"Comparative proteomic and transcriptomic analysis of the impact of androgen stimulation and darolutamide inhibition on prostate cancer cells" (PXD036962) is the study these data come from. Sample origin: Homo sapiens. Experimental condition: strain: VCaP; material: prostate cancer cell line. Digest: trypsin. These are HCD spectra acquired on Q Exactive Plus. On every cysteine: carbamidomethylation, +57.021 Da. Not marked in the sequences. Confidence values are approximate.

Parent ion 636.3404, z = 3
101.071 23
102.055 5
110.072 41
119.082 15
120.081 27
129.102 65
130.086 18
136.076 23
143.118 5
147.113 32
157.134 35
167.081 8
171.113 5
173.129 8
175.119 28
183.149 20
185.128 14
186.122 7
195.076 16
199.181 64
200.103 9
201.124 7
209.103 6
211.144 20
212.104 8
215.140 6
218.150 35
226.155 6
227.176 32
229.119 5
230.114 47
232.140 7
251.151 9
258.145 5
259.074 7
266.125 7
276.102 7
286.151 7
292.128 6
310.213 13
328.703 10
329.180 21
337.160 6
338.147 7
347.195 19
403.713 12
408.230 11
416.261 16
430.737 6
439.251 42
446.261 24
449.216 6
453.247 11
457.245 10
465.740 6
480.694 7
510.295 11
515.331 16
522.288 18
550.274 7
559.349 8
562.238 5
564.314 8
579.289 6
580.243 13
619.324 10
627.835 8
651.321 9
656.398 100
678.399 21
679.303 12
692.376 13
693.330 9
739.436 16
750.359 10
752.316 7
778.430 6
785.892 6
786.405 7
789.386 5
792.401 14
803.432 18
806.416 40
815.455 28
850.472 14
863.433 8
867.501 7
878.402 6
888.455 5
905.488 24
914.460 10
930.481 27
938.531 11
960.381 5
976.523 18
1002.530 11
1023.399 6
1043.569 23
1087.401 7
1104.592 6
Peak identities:
101.071: imm(Q)
102.055: imm(E)
110.072: imm(H)
129.102: y1-H2O
130.086: y1-NH3
147.113: y1
199.181: a2
201.124: y2-NH3
218.150: y2
227.176: b2
310.213: int PLV
328.703: y6++
329.180: y3-H2O
337.160: int AHQ
338.147: int EAH
347.195: y3
403.713: b7++
446.261: y4
453.247: b8++
457.245: y8-H2O++
510.295: int PLVEA
559.349: y5
564.314: b5
656.398: y6
692.376: b6
739.436: y7-CH4SO
786.405: y7-NH3
789.386: b7-NH3
803.432: y7
806.416: b7
867.501: y8-CH4SO
888.455: b8-NH3
905.488: b8
914.460: y8-NH3
938.531: y9-CH4SO
976.523: b9
1002.530: y9
1104.592: b10
Top candidate: ILEAHQNVAQM(+15.99)PLVEAK, probability 0.99
Modifications: oxidation on M11; Mass error: +0.6 ppm; Matched intensity: 50%; Bond coverage: 13 of 16; Species: Homo sapiens; Precursor neutral mass: 1905.999 Da; Residues whose order the peaks leave open: E3-H5